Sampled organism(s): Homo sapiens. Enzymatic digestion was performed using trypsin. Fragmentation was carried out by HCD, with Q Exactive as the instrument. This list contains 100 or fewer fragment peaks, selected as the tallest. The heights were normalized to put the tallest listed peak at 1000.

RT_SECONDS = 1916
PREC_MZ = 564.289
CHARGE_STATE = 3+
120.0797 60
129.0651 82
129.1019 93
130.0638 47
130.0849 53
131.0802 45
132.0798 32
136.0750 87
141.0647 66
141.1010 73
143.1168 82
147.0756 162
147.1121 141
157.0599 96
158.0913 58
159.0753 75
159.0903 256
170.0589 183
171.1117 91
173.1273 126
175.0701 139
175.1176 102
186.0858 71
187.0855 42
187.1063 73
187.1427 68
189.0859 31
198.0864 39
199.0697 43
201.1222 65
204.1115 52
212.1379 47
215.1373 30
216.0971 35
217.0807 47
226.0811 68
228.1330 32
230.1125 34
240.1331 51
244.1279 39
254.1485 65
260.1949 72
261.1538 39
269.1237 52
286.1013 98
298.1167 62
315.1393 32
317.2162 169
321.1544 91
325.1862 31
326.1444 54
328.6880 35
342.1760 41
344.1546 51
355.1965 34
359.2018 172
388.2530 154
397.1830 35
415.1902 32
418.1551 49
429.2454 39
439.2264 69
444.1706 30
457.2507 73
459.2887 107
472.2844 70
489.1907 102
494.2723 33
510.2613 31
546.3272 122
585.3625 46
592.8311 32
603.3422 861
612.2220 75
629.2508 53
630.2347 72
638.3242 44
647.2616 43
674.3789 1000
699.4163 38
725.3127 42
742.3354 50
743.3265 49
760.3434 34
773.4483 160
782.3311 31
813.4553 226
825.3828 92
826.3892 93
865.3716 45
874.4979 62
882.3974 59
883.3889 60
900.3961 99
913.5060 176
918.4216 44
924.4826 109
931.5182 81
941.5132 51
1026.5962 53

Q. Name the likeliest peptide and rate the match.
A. SSENAGTLGTVAGSAAGLK, probability 99%

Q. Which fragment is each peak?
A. 674.3789 (y8+), 603.3422 (y7+), 913.5060 (y11-H2O+), 317.2162 (y3+), 147.0756 (a2+), 773.4483 (y9+), 388.2530 (y4+), 147.1121 (y1+), 175.0701 (b2+), 173.1273 (int TV-CO), 546.3272 (y6+), 459.2887 (y5+), 489.1907 (b5+), 900.3961 (b10-H2O+), 286.1013 (b3-H2O+), 157.0599 (b2-H2O+), 129.1019 (y1-H2O+), 171.1117 (int LG), 143.1168 (int LG-CO), 129.0651 (int AG), 931.5182 (y11+), 159.0753 (int GT), 457.2507 (y11-H2O++), 260.1949 (y2+), 630.2347 (b7-NH3+), 186.0858 (int NA), 187.1427 (int TL-CO), 141.0647 (int GT-H2O), 201.1222 (int TV), 874.4979 (y10+), 158.0913 (int NA-CO), 629.2508 (b7-H2O+), 1026.5962 (y12-H2O+), 130.0849 (y1-NH3+), 344.1546 (int NAGT), 742.3354 (b8-H2O+), 418.1551 (b4+), 217.0807 (int SE), 131.0802 (int GT-CO), 918.4216 (b10+), 647.2616 (b7+), 199.0697 (int SE-H2O), 198.0864 (int AGS-H2O), 328.6880 (y8-H2O++), 216.0971 (int AGS), 760.3434 (b8+), 230.1125 (int AGT), 592.8311 (y14-H2O++), 228.1330 (int VAG), 189.0859 (int SE-CO), 215.1373 (int TL)

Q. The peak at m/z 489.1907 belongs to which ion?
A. The ion b5+ accounts for m/z 489.1907: the first 5 residues (SSENA), charge 1+.